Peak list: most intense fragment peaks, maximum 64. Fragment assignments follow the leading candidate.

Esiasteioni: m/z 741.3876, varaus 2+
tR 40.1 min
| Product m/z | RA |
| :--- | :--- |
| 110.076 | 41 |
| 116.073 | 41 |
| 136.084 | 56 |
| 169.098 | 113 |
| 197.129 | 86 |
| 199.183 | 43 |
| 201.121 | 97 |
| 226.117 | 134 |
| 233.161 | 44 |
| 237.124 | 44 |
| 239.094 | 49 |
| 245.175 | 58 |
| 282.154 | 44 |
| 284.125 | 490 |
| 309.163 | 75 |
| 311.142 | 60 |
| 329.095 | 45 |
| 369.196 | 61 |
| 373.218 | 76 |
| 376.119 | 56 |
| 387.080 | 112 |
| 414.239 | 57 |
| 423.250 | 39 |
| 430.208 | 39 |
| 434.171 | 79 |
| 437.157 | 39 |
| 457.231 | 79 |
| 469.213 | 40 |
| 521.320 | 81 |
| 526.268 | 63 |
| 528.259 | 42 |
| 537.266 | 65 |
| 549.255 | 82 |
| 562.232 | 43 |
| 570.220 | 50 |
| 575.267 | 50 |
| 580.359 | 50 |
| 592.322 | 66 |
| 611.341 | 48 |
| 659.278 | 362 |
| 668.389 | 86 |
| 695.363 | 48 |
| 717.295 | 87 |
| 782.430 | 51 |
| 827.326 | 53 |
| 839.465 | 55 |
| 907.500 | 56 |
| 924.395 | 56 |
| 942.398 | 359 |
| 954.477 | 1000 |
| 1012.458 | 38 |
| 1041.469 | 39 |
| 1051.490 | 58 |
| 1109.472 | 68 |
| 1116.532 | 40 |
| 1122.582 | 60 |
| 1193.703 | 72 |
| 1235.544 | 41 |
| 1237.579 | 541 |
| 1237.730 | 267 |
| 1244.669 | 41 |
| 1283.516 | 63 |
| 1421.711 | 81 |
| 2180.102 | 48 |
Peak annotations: [(197.129, "b(2) +VP"), (521.320, "b(5) +VPQ"), (668.389, "b(6) +F"), (782.430, "b(8) +GG"), (839.465, "b(9) +G"), (954.477, "b(10) +D"), (1051.490, "b(11) +P"), (1122.582, "b(12) +A"), (1237.579, "b(13) +D"), (284.125, "internal-DPA"), (430.208, "internal-PQFG")]
Proposed peptides: {"VPVPQFGGGDPADII": "99%"}
Modified residues: none
Chemical formula: C68H104N16O21
Theoretical neutral mass: 1480.7562 Da
Explained intensity: 39%
Bonds covered: 9 of 14
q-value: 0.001

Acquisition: Derived from Homo sapiens. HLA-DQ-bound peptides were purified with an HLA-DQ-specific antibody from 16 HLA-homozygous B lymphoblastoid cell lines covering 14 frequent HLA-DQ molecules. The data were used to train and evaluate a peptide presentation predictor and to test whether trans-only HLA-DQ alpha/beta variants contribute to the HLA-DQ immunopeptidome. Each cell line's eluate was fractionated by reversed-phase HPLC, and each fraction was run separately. Sample conditions: run type: fraction series; strain: IHW09043; material: HLA-homozygous B lymphoblastoid cells; medium: RPMI with 15% fetal bovine serum and sodium pyruvate; extract: HLA-DQ-bound peptides (SPVL3 antibody affinity eluate); fraction: RP-HPLC fraction 24. Protease digestion: not performed. For these measurements the instrument was TripleTOF 5600.